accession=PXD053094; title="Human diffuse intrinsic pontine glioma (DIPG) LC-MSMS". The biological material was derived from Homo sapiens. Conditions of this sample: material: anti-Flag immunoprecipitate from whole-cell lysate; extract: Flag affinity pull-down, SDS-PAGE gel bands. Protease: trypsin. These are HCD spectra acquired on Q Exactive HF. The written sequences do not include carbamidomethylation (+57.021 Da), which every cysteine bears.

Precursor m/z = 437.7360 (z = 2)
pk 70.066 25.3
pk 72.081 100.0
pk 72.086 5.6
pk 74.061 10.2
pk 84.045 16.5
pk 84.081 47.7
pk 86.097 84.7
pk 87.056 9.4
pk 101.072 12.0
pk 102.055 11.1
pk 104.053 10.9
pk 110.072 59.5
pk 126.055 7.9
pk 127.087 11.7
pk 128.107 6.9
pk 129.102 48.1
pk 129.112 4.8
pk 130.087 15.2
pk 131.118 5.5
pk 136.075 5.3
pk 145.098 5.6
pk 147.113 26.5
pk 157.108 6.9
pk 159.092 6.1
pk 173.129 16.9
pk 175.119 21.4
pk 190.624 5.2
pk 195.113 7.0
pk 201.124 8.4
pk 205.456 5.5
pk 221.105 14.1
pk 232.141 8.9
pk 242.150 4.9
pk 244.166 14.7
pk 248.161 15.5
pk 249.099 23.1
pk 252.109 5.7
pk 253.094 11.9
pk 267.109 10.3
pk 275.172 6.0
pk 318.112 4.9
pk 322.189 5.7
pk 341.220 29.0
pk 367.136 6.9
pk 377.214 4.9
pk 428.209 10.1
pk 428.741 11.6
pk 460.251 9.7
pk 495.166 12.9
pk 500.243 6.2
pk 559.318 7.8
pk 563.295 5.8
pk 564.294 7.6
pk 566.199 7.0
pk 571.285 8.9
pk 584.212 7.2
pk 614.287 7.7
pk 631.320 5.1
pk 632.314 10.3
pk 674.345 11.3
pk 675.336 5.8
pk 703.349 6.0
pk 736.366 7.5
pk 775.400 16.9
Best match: VTDNGLQK
ID confidence: probable, 95%
PTMs: none
Formula: C36H63N11O14
Intensity explained: 47%
Bonds covered: 5 of 7
Residues the ladder does not order: N4-L6
Ions assigned:
pk 70.066 25.3 = unknown
pk 72.081 100.0 = imm(V)
pk 72.086 5.6 = unknown
pk 74.061 10.2 = imm(T)
pk 84.045 16.5 = imm(Q-NH3)
pk 84.081 47.7 = imm(K-NH3)
pk 86.097 84.7 = imm(L/I)
pk 87.056 9.4 = imm(N)
pk 101.072 12.0 = imm(Q)
pk 102.055 11.1 = unknown
pk 104.053 10.9 = unknown
pk 110.072 59.5 = unknown
pk 126.055 7.9 = unknown
pk 127.087 11.7 = unknown
pk 128.107 6.9 = unknown
pk 129.102 48.1 = y1-H2O
pk 129.112 4.8 = unknown
pk 130.087 15.2 = y1-NH3
pk 131.118 5.5 = unknown
pk 136.075 5.3 = unknown
pk 145.098 5.6 = unknown
pk 147.113 26.5 = y1
pk 157.108 6.9 = unknown
pk 159.092 6.1 = unknown
pk 173.129 16.9 = a2
pk 175.119 21.4 = unknown
pk 190.624 5.2 = unknown
pk 195.113 7.0 = unknown
pk 201.124 8.4 = b2
pk 205.456 5.5 = unknown
pk 221.105 14.1 = unknown
pk 232.141 8.9 = unknown
pk 242.150 4.9 = unknown
pk 244.166 14.7 = unknown
pk 248.161 15.5 = unknown
pk 249.099 23.1 = unknown
pk 252.109 5.7 = unknown
pk 253.094 11.9 = unknown
pk 267.109 10.3 = unknown
pk 275.172 6.0 = y2
pk 318.112 4.9 = unknown
pk 322.189 5.7 = unknown
pk 341.220 29.0 = unknown
pk 367.136 6.9 = unknown
pk 377.214 4.9 = unknown
pk 428.209 10.1 = unknown
pk 428.741 11.6 = unknown
pk 460.251 9.7 = unknown
pk 495.166 12.9 = unknown
pk 500.243 6.2 = unknown
pk 559.318 7.8 = y5
pk 563.295 5.8 = unknown
pk 564.294 7.6 = unknown
pk 566.199 7.0 = unknown
pk 571.285 8.9 = unknown
pk 584.212 7.2 = unknown
pk 614.287 7.7 = unknown
pk 631.320 5.1 = unknown
pk 632.314 10.3 = unknown
pk 674.345 11.3 = y6
pk 675.336 5.8 = unknown
pk 703.349 6.0 = unknown
pk 736.366 7.5 = unknown
pk 775.400 16.9 = y7